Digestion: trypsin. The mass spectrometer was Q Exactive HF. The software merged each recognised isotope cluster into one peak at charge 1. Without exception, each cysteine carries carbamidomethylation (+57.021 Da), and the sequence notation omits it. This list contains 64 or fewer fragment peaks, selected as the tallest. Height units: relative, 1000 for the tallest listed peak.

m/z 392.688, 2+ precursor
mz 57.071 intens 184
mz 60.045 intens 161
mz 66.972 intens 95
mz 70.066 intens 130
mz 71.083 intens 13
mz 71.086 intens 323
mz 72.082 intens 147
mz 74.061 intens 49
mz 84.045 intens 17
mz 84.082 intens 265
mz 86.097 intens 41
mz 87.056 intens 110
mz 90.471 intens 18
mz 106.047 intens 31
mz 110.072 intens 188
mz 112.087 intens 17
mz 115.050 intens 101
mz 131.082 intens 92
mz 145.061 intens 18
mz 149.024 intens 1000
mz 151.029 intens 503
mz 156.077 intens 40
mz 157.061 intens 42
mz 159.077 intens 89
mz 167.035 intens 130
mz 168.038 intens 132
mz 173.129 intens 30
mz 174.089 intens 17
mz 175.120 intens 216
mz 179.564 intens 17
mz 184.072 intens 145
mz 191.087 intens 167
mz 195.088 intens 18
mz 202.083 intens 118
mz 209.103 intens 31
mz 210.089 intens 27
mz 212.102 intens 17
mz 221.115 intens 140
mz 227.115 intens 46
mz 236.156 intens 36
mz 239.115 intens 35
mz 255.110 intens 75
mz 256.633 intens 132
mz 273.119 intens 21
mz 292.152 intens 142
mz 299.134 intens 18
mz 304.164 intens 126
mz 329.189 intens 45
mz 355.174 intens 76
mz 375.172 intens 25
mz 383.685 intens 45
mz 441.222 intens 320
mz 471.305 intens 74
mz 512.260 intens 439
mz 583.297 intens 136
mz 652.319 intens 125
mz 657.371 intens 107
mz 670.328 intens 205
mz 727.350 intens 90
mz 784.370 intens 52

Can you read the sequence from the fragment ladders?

With a charge of 2+, the precursor at m/z 392.688 amounts to 783.361 Da as a neutral molecule.

y-ion ladder, read starting at the C-terminus, from H2O plus a proton (19.018):
y1 175.120: +156.102 = R
y2 304.164: +129.044 = E
y3 441.222: +137.058 = H
y4 512.260: +71.038 = A
y5 583.297: +71.037 = A
y6 670.328: +87.031 = S
y7 727.350: +57.022 = G
Gap between the last y ion and the whole peptide (MH+): 57.02 = G

b ladder from the N-terminus, baseline proton = 1.007:
b? 115.050: +114.043 = a gap consistent with N, or G + G
b? 202.083: +87.033 = S
b? 273.119: +71.036 = A

It matches GGSAAHER, which is 783.362 Da by calculation.

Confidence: near certain, 99%
Fragment assignments: 175.12 = y1, 304.16 = y2, 441.22 = y3, 512.26 = y4, 256.63 = y4^2, 583.30 = y5, 292.15 = y5^2, 670.33 = y6, 727.35 = y7, 115.05 = b2, 202.08 = b3, 273.12 = b4, 652.32 = y6-18, 355.17 = y7-18^2, 184.07 = b3-18, 255.11 = b4-18, 87.06 = a2, 174.09 = a3, 383.69 = p-18^2, 784.37 = p, 60.05 = immonium S, 84.05 = immonium E-18, 110.07 = immonium H, 112.09 = immonium R-17